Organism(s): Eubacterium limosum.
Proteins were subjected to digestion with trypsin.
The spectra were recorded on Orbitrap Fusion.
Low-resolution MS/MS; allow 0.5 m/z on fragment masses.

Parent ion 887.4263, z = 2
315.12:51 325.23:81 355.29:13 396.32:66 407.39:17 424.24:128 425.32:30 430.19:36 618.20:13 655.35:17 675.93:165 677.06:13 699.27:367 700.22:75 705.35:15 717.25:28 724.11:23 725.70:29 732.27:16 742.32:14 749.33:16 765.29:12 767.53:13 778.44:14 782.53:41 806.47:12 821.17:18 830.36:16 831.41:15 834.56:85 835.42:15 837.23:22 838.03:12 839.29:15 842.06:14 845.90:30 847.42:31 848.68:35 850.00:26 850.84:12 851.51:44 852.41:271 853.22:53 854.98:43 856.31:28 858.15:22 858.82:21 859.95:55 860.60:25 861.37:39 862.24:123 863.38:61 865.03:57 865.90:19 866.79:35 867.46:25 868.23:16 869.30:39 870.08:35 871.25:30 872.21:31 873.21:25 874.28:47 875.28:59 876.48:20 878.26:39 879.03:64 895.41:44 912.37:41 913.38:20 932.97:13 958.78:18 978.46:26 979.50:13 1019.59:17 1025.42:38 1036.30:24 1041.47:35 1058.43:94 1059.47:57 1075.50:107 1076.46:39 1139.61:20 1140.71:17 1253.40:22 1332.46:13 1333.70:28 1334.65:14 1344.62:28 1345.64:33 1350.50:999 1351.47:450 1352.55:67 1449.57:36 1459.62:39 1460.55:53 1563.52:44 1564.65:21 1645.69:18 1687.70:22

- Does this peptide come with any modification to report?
  No, none to report.

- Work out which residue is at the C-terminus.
  Lysine [K].

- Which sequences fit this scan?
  {"PINVPNNYYPGDDPAK": 0.99}

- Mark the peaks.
  1350.50 y12, 1351.47 y12 isotope, 699.27 y7, 675.93 y12²⁺, 424.24 b4, 862.24 y8, 1075.50 b9, 1058.43 b9-NH3, 325.23 b3, 700.22 y7 isotope, 396.32 a4, 863.38 y8 isotope, 1059.47 b9-NH3 isotope, 315.12 y3, 895.41 b8-NH3, 912.37 b8, 1076.46 b9 isotope, 1459.62 b13, 1025.42 y9, 430.19 y4, 1449.57 y13, 425.32 b4 isotope, 1344.62 b12, 1253.40 y11, 913.38 b8 isotope

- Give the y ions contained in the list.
  y3, y4, y7, y8, y9, y11, y12 and y13.

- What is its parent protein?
  Homoserine O-acetyltransferase (metAA, A0AAC9QS66), residues 256 to 271.